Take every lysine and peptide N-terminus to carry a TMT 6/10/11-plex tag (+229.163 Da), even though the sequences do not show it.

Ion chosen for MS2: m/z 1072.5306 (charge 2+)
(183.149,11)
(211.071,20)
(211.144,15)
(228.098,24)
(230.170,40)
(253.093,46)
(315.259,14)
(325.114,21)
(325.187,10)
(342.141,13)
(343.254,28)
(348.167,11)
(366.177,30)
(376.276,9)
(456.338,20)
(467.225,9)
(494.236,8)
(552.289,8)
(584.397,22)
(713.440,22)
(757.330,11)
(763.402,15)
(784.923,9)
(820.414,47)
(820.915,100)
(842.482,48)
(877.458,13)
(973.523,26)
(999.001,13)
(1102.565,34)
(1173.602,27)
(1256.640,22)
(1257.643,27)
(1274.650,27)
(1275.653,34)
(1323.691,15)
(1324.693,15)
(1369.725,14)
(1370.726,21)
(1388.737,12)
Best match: LLQEEMEATLHDIQNM, probability 0.99
Elemental formula: C88[13C]4H151N22[15N]O31S2 | Monoisotopic mass: 2143.0492 Da | Error: -1.2 ppm | Matched intensity: 63% | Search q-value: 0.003 | Neutral mass: 2143.047 Da
Assignments:
230.170 cleaved tag
253.093 int HD
315.259 a1
343.254 b1
366.177 int LHD
456.338 b2
467.225 int TLHD
494.236 int HDIQ
584.397 b3
713.440 b4
757.330 y6
820.414 b12²⁺
842.482 b5
973.523 b6
1102.565 b7
1173.602 b8
1256.640 b9-H2O
1257.643 b9-H2O 13C
1274.650 b9
1275.653 b9 13C
1369.725 b10-H2O
1370.726 b10-H2O 13C

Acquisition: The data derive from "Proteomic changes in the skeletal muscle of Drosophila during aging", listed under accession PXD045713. Organism(s): Drosophila melanogaster. Experimental condition: run type: fraction series; strain: w1118; material: thorax (skeletal muscle), male; mixed conditions: age 1 week and 8 weeks; fraction: 15. The proteins underwent trypsin digestion. The instrument in this experiment was Orbitrap Fusion; ions were fragmented by HCD.